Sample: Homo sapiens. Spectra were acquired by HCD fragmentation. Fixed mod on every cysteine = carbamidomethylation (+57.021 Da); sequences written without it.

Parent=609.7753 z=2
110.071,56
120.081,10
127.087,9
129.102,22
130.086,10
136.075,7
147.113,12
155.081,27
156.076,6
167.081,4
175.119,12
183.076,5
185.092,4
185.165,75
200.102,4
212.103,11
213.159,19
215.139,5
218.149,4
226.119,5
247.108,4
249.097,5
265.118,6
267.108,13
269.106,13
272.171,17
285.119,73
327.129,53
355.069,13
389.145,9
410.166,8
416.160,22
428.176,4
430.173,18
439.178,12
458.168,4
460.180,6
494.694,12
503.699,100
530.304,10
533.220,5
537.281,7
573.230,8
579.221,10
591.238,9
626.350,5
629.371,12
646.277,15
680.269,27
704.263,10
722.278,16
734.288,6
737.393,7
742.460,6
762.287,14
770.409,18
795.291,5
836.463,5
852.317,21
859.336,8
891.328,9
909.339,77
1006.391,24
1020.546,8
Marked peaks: y2 285.119; y3 416.160; y4 579.221; y5 680.269; y6 795.291; y7 852.317; y8 909.339; y9 1006.391; y9^2 503.699; b2 213.159; y2-H2O 267.108; y6-H2O^2 389.145; y8-H2O 891.328; y9-H2O^2 494.694; a2 185.165; int PG-CO 127.087; int PG 155.081; int PGG 212.103; int TY-H2O 247.108; int TY 265.118; int MH 269.106; int PGGD 327.129; int PGGDT 428.176; int TYMH 533.220; int PGGDTY 591.238; imm. H 110.071; imm. Y 136.075
Hits:
#1 VLPGGDTYMHE: near certain
PTMs: none; Error: -2.2 ppm; Share of listed intensity explained: 67%; Bond coverage: 8 of 10; From protein: Anthrax toxin receptor 1 (ANTXR1, Q9H6X2); Taxon: Homo sapiens